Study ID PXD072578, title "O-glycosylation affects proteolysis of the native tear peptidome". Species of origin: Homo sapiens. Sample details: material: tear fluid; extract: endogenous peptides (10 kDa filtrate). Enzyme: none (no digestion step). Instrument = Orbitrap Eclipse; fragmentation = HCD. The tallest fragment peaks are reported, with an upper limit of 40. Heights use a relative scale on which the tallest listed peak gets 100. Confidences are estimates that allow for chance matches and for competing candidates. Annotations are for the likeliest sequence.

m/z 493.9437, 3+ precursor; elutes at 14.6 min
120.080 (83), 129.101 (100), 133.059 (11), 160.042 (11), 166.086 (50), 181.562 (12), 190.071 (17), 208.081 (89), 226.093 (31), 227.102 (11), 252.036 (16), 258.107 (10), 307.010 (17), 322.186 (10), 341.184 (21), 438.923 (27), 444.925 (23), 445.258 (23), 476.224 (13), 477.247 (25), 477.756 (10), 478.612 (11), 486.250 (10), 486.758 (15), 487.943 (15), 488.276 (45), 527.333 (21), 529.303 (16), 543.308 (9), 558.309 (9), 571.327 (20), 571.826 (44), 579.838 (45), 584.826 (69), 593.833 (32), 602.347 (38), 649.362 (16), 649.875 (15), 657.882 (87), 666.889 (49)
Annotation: {"y1": 166.086, "y8++": 477.247, "b4": 527.333, "b9++": 543.308, "b10++": 593.833, "b11++": 657.882, "b10-H2O++": 584.826, "b11-NH3++": 649.362, "parent-H2O+++": 487.943, "parent-NH3+++": 488.276, "immonium F": 120.080}
Best hit: KRLEKRGC(cam)GTKF, probability 90%
Modifications: carbamidomethylation on C8
Elemental formula: C63H110N22O17S
Theoretical neutral mass: 1478.8140 Da
Precursor mass error: -3.2 ppm
Share of listed intensity explained: 38%
Bond coverage: 4 of 11
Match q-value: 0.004
Protein: Phospholipase A2, membrane associated (PLA2G2A, P14555)
Protein positions: 72-83
Taxon: Homo sapiens
Measured neutral mass: 1478.809 Da
Residues whose order the peaks leave open: K1-E4, K5-G9